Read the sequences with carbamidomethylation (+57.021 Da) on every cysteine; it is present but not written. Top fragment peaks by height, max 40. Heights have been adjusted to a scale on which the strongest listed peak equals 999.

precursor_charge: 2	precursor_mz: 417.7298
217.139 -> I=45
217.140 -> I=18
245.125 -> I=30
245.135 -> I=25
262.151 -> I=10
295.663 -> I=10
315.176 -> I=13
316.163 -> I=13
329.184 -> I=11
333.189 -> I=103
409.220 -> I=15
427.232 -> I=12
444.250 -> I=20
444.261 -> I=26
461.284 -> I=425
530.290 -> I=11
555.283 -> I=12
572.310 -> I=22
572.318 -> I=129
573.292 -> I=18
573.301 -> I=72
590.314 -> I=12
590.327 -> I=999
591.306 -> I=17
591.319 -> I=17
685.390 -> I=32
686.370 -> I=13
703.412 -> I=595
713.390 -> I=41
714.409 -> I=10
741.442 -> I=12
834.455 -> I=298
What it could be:
* MLEKASR (99%)
Mods: none
Monoisotopic mass: 833.4429 Da
Precursor error: +2.5 ppm
Share of listed intensity explained: 89%
Backbone bonds with an ion: 5 of 6
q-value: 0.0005
Observed mass: 833.445 Da
Annotated peaks:
217.139 -> I=45 = a2
217.140 -> I=18 = ?
245.125 -> I=30 = y2-NH3
245.135 -> I=25 = b2
262.151 -> I=10 = y2
295.663 -> I=10 = y5++
315.176 -> I=13 = y3-H2O
316.163 -> I=13 = y3-NH3
329.184 -> I=11 = int(EKA)
333.189 -> I=103 = y3
409.220 -> I=15 = prec-NH3++
427.232 -> I=12 = ?
444.250 -> I=20 = ?
444.261 -> I=26 = y4-NH3
461.284 -> I=425 = y4
530.290 -> I=11 = ?
555.283 -> I=12 = ?
572.310 -> I=22 = ?
572.318 -> I=129 = y5-H2O
573.292 -> I=18 = ?
573.301 -> I=72 = ?
590.314 -> I=12 = ?
590.327 -> I=999 = y5
591.306 -> I=17 = ?
591.319 -> I=17 = ?
685.390 -> I=32 = ?
686.370 -> I=13 = ?
703.412 -> I=595 = y6
713.390 -> I=41 = ?
714.409 -> I=10 = ?
741.442 -> I=12 = ?
834.455 -> I=298 = prec

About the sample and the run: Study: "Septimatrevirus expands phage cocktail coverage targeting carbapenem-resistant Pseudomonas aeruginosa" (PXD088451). Protease used: trypsin. The mass spectrometer used for acquisition was timsTOF HT.